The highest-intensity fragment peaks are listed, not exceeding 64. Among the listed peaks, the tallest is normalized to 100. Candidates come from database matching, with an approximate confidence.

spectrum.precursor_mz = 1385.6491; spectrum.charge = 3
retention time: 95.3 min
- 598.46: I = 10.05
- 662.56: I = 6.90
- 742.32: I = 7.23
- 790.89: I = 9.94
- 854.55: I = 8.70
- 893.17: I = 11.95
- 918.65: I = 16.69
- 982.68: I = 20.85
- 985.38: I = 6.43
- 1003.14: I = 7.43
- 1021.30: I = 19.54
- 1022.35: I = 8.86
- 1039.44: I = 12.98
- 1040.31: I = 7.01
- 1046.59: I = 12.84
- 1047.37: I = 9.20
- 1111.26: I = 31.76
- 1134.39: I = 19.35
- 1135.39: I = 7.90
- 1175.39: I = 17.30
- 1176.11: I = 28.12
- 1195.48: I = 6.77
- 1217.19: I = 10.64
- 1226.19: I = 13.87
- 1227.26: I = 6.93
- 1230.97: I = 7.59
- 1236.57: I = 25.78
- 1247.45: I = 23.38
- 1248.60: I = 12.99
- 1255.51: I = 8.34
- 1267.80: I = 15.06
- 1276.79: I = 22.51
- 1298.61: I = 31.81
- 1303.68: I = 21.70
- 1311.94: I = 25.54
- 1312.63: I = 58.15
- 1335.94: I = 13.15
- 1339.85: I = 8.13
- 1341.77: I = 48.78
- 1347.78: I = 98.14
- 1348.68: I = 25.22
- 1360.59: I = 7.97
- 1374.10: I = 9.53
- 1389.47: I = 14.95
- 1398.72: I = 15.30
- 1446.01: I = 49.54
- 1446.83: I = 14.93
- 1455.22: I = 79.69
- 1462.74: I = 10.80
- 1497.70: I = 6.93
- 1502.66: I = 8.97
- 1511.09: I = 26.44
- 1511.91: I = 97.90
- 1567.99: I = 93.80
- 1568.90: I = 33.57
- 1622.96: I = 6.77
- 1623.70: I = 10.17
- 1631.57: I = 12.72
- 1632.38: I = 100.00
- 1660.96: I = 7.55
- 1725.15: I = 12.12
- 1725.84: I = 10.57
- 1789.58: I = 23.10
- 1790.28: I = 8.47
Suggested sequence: (tmt)-RAAC(cam)EQLHQQQQQQQEETTAATLLLQGEEEGEED (confidence 99%)
Modifications: a TMT 6/10/11-plex tag on the N-terminus and carbamidomethylation on C4; Formula: C166[13C]4H273N50[15N]O68S; Monoisotopic mass: 4153.9297 Da; Mass error: -1.0 ppm; Explained intensity: 49%; Bonds covered: 21 of 33; Protein match: Transcriptional activator protein Pur-alpha (Pura, P42669); Protein positions: 288-321; Taxon: Mus musculus
Peak annotations:
- 598.46: I = 10.05 <b8²⁺>
- 662.56: I = 6.90 <b9²⁺>
- 742.32: I = 7.23 <unknown>
- 790.89: I = 9.94 <unknown>
- 854.55: I = 8.70 <b12²⁺>
- 893.17: I = 11.95 <y8>
- 918.65: I = 16.69 <b13²⁺>
- 982.68: I = 20.85 <b14²⁺>
- 985.38: I = 6.43 <unknown>
- 1003.14: I = 7.43 <y9-H2O>
- 1021.30: I = 19.54 <y9>
- 1022.35: I = 8.86 <y9 13C>
- 1039.44: I = 12.98 <unknown>
- 1040.31: I = 7.01 <unknown>
- 1046.59: I = 12.84 <b15²⁺>
- 1047.37: I = 9.20 <unknown>
- 1111.26: I = 31.76 <b16²⁺>
- 1134.39: I = 19.35 <y10>
- 1135.39: I = 7.90 <y10 13C>
- 1175.39: I = 17.30 <b17²⁺>
- 1176.11: I = 28.12 <unknown>
- 1195.48: I = 6.77 <b8>
- 1217.19: I = 10.64 <b18-H2O²⁺>
- 1226.19: I = 13.87 <b18²⁺>
- 1227.26: I = 6.93 <unknown>
- 1230.97: I = 7.59 <unknown>
- 1236.57: I = 25.78 <b30³⁺>
- 1247.45: I = 23.38 <y11>
- 1248.60: I = 12.99 <y11 13C>
- 1255.51: I = 8.34 <b31³⁺>
- 1267.80: I = 15.06 <b19-H2O²⁺>
- 1276.79: I = 22.51 <b19²⁺>
- 1298.61: I = 31.81 <b32³⁺>
- 1303.68: I = 21.70 <unknown>
- 1311.94: I = 25.54 <unknown>
- 1312.63: I = 58.15 <b20²⁺>
- 1335.94: I = 13.15 <unknown>
- 1339.85: I = 8.13 <unknown>
- 1341.77: I = 48.78 <unknown>
- 1347.78: I = 98.14 <b21²⁺>
- 1348.68: I = 25.22 <unknown>
- 1360.59: I = 7.97 <y12>
- 1374.10: I = 9.53 <unknown>
- 1389.47: I = 14.95 <unknown>
- 1398.72: I = 15.30 <unknown>
- 1446.01: I = 49.54 <unknown>
- 1446.83: I = 14.93 <unknown>
- 1455.22: I = 79.69 <unknown>
- 1462.74: I = 10.80 <unknown>
- 1497.70: I = 6.93 <unknown>
- 1502.66: I = 8.97 <unknown>
- 1511.09: I = 26.44 <b24²⁺>
- 1511.91: I = 97.90 <unknown>
- 1567.99: I = 93.80 <b25²⁺>
- 1568.90: I = 33.57 <unknown>
- 1622.96: I = 6.77 <b26-H2O²⁺>
- 1623.70: I = 10.17 <unknown>
- 1631.57: I = 12.72 <unknown>
- 1632.38: I = 100.00 <unknown>
- 1660.96: I = 7.55 <unknown>
- 1725.15: I = 12.12 <b28²⁺ or y30-H2O²⁺>
- 1725.84: I = 10.57 <unknown>
- 1789.58: I = 23.10 <b29²⁺>
- 1790.28: I = 8.47 <unknown>

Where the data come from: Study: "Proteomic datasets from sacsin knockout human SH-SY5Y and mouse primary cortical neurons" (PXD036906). In terms of species, the sample is from Mus musculus. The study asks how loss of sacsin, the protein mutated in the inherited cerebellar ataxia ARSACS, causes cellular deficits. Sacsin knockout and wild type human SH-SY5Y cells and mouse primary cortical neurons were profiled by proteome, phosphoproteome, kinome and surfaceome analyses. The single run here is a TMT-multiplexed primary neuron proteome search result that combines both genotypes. The proteins were cleaved with trypsin. The fragmentation method was CID. Fragment m/z values are accurate only to about 0.5.